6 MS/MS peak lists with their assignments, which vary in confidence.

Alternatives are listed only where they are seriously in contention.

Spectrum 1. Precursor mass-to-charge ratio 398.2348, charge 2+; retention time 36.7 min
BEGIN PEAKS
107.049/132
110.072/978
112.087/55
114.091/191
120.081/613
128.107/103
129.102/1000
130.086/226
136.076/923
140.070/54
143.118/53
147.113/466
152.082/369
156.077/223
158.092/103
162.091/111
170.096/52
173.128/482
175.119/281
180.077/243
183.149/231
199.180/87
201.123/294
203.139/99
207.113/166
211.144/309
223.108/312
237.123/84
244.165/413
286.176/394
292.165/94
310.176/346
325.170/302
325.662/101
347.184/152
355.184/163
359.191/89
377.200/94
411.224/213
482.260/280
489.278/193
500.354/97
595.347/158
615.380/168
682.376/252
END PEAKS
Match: LSIATYK
Confidence: firm
Also possible: nothing close
Calculated mass: 794.4538 Da; Specificity: one end was not made by the enzyme
Ions assigned:
y1-H2O: 129.10
imm(Y): 136.08
a2: 173.13
y1: 147.11
int. IAT: 286.18
y2: 310.18
b2: 201.12
y4: 482.26
y6: 682.38
y1-NH3: 130.09
y3: 411.22
y5: 595.35
y2-H2O: 292.17

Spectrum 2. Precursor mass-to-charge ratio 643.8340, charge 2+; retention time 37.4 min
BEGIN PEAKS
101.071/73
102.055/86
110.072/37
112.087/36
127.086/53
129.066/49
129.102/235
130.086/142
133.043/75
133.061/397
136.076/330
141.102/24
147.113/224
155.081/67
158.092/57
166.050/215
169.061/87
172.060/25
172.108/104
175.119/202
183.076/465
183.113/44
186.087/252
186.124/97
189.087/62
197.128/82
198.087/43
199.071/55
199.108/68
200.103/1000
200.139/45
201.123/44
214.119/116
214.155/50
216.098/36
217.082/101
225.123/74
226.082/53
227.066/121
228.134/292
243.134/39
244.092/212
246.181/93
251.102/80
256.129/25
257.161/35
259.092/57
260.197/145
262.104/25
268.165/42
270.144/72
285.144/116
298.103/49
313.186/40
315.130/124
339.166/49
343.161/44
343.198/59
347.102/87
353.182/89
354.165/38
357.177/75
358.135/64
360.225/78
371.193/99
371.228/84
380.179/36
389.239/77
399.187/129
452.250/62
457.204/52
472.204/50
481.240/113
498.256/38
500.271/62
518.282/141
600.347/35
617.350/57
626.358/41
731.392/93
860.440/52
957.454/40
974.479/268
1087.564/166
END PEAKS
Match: AQINQ(deam)NVEELK
Confidence: good
Also possible: nothing close
Calculated mass: 1285.6514 Da
Ions assigned:
b2: 200.10
b2-NH3: 183.08
y8: 974.48
y1-H2O: 129.10
y1: 147.11
y9: 1087.56
y2: 260.20
y1-NH3: 130.09
y4: 518.28
a2: 172.11
y6: 731.39
imm(E): 102.06
y3-H2O: 371.23
y3: 389.24
int. INQ(deam): 357.18
imm(Q): 101.07
int. NQ(deam)N: 358.14
y4-H2O: 500.27
y5: 617.35
int. NQ(deam)NV: 457.20
y7: 860.44
int. Q(deam)NVE: 472.20
int. Q(deam)NV: 343.16
y8-NH3: 957.45
b3: 313.19

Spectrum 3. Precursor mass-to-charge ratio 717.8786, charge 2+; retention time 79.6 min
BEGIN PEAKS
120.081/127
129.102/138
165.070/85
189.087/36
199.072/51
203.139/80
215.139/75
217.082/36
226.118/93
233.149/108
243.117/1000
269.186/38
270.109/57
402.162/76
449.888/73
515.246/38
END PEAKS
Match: DTANLFPQTTLTL
Confidence: good
Also possible: nothing close
Calculated mass: 1433.7402 Da; Specificity: one end was not made by the enzyme
Ions assigned:
imm(F): 120.08
y2: 233.15
b4: 402.16
y2-H2O: 215.14
b3-H2O: 270.11
b2-H2O: 199.07
b5: 515.25
a2: 189.09
b2: 217.08

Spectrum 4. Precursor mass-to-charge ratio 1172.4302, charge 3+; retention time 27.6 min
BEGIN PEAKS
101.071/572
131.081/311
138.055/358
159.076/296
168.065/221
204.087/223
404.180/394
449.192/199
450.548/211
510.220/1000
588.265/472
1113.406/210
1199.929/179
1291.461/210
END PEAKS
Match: SAQQDSDSDGQGDAC(cam)DEDDDNDGVPDSRDNC(cam)R
Confidence: tentative
Also possible: nothing close
Ions assigned:
y8++: 510.22
imm(Q): 101.07
y10++: 588.27
y6++: 404.18
a2: 131.08
b2: 159.08
b13: 1291.46
y3: 449.19

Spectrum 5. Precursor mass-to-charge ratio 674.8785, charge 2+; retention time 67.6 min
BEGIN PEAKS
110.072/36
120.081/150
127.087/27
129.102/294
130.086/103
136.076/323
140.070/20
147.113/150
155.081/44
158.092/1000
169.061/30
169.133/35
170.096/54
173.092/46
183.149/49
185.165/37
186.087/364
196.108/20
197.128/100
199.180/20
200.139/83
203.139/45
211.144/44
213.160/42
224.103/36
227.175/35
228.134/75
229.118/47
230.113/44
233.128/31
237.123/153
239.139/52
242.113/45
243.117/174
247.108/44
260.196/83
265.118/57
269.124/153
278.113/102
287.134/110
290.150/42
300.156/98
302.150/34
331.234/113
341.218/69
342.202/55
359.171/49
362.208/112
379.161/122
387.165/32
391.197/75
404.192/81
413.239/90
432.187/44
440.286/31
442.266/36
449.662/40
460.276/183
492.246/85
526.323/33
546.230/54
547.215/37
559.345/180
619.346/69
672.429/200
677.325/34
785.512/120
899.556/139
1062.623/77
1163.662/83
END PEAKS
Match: (cam)-GATYNIIVEALK
Confidence: tentative
Also possible: nothing close
Ions assigned:
a2: 158.09
b2: 186.09
imm(Y): 136.08
y1-H2O: 129.10
y6: 672.43
y4: 460.28
y5: 559.35
int. TY-CO: 237.12
b3-H2O: 269.12
y1: 147.11
y8: 899.56
int. TYN: 379.16
y7: 785.51
y3: 331.23
b3: 287.13
y1-NH3: 130.09
int. YN: 278.11
int. VEA: 300.16
int. IVEA: 413.24
int. TYNI: 492.25
y10: 1163.66
y2: 260.20
int. NI-CO: 200.14
y9: 1062.62
int. NI: 228.13
int. YNI: 391.20
int. NII: 341.22
int. TY: 265.12
int. IVE: 342.20
b5-H2O: 546.23
int. VE: 229.12
int. AT: 173.09
int. AT-H2O: 155.08
b4-H2O: 432.19
int. TY-H2O: 247.11
int. IV: 213.16
b5-NH3: 547.22
int. IV-CO: 185.17
y4-H2O: 442.27
int. II: 227.18
b6: 677.33
int. NIIV: 440.29
int. II-CO: 199.18

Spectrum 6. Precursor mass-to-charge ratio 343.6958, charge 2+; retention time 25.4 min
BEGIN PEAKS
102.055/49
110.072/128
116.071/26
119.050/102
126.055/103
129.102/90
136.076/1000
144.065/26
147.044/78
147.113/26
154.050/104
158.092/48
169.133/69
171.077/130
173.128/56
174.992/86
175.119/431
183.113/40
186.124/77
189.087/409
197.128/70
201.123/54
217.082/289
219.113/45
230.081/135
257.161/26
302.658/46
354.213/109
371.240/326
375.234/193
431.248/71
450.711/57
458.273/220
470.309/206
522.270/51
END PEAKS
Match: KGAPGEK
Confidence: speculative
Also possible: nothing close
Ions assigned:
b4: 354.21
y1-H2O: 129.10
b2: 186.12
b6-H2O: 522.27
imm(E): 102.06
y1: 147.11
b3: 257.16

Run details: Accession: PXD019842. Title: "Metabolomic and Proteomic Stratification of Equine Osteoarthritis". The sample material stems from Equus caballus. Synovial fluid from horses with varying osteoarthritis severity was analysed by label-free proteomics, both native and after ProteoMiner depletion. The study aims to find protein markers that stratify osteoarthritis severity. Digestion enzyme: trypsin. Acquisition was done on Q Exactive.